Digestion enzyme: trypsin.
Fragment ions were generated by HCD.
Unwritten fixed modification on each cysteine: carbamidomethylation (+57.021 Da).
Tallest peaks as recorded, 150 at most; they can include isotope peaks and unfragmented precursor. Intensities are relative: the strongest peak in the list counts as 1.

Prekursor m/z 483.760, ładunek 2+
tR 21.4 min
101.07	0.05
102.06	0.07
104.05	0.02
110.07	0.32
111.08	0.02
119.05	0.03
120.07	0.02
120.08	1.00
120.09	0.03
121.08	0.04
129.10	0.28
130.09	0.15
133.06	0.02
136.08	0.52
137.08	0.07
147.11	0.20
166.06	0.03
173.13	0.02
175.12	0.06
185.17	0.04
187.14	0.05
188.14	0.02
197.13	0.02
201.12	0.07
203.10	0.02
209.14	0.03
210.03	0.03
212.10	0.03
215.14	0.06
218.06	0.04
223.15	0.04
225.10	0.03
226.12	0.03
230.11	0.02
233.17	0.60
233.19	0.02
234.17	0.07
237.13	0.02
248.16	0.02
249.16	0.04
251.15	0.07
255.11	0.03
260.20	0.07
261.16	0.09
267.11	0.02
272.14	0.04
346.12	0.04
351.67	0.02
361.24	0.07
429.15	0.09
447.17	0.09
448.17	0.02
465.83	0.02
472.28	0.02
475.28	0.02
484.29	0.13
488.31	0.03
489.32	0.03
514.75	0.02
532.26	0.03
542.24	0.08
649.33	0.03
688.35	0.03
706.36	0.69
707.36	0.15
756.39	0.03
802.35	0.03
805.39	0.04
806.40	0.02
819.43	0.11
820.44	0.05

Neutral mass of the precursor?
Multiplying (m/z − 1.00728) by 2 gives a neutral mass of 965.505 Da.

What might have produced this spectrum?
FIGCQTIK
ID confidence: 99%

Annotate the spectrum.
101.07 -> Imm-Q, 120.08 -> Imm-F, 121.08 -> Imm-F 13C, 129.10 -> y1-H2O, 130.09 -> y1-NH3, 147.11 -> y1, 187.14 -> int. TI-CO, 197.13 -> int. TI-H2O, 212.10 -> int. QT-H2O, 215.14 -> int. TI, 218.06 -> int. GC, 230.11 -> int. QT, 233.17 -> a2, 234.17 -> a2 13C, 260.20 -> y2, 261.16 -> b2, 346.12 -> int. GCQ, 361.24 -> y3, 447.17 -> int. GCQT, 448.17 -> int. GCQT 13C, 472.28 -> y4-NH3, 649.33 -> y5, 688.35 -> y6-H2O, 706.36 -> y6, 707.36 -> y6 13C, 819.43 -> y7, 820.44 -> y7 13C